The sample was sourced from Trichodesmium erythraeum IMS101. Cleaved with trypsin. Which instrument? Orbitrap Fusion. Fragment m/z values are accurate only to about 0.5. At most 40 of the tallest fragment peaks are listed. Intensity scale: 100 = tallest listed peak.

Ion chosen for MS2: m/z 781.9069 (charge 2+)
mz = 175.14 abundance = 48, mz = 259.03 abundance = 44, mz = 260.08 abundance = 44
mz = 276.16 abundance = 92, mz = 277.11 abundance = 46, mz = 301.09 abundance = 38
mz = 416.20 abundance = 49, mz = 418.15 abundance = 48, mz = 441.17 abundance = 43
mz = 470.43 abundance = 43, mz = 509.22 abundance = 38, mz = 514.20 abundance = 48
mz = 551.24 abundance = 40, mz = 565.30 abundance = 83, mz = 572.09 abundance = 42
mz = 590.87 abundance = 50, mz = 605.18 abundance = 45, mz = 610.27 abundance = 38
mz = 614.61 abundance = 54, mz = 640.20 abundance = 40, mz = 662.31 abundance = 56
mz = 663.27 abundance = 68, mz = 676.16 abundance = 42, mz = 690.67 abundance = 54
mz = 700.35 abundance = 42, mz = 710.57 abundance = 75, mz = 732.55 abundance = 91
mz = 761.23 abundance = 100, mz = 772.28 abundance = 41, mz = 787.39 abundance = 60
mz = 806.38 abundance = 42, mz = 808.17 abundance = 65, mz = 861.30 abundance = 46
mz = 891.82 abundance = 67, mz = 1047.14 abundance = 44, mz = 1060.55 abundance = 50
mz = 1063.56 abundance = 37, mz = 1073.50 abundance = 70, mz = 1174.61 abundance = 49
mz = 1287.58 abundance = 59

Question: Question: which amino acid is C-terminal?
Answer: Lysine, written K.

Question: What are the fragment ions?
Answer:
861.30: y(7)
1073.50: y(9) +PD
1174.61: y(10) +T
1287.58: y(11) +L
276.16: b(2) +FQ
1060.55: b(9)

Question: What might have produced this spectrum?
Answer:
#1 FQLTPDKETNEIK (confidence 99%)

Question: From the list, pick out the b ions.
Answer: b2 and b9.

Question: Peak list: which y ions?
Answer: y7, y9, y10 and y11.